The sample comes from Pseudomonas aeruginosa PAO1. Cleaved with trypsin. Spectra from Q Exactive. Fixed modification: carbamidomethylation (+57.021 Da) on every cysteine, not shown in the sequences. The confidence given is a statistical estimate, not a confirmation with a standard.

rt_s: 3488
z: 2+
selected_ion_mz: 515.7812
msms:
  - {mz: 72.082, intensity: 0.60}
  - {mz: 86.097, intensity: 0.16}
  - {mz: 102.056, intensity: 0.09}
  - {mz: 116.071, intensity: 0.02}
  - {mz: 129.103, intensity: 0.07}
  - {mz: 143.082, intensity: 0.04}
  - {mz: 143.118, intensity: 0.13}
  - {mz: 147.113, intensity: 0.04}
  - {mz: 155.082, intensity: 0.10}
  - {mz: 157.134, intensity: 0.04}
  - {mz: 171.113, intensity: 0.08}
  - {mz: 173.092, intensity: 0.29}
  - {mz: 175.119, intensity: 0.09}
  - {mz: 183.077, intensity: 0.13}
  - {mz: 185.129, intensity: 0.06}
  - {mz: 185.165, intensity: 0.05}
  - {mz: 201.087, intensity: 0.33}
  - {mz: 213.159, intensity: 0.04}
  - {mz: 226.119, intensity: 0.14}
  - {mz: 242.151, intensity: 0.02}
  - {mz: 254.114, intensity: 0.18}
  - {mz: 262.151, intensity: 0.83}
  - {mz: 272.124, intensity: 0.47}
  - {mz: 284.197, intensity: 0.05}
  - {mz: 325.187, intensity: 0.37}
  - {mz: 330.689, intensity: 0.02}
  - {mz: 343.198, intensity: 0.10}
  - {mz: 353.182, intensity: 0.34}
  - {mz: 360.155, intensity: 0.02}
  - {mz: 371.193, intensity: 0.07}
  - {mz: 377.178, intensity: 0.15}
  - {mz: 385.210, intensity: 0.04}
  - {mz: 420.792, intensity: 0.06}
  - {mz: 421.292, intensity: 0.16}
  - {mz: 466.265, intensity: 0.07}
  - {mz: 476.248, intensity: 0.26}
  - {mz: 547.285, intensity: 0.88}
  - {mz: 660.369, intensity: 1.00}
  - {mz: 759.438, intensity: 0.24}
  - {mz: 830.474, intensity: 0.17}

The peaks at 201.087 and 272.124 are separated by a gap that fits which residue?
The separation is 71.037, consistent with alanine (A) at residue mass 71.037.

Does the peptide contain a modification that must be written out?
No modifications to list.

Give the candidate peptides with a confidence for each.
EAAVLAVDSR [0.99]

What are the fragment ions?
72.082  immonium V
86.097  immonium L/I
102.056  a1
143.082  AA internal
143.118  AV-CO internal
157.134  LA-CO internal
171.113  AV internal
173.092  a2
175.119  y1
183.077  b2-H2O
185.129  LA internal
185.165  VL-CO internal
201.087  b2
213.159  VL internal
242.151  AAV internal
254.114  b3-H2O
262.151  y2
272.124  b3
284.197  AVL internal
330.689  y6²⁺
343.198  a4
353.182  b4-H2O
360.155  y3-NH3
371.193  b4
377.178  y3
466.265  b5-H2O
476.248  y4
547.285  y5
660.369  y6
759.438  y7
830.474  y8

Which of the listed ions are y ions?
y1, y2, y3, y4, y5, y6, y7 and y8.

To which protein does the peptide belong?
Probable non-ribosomal peptide synthetase (PA2402, Q9I179), residues 3461 to 3470.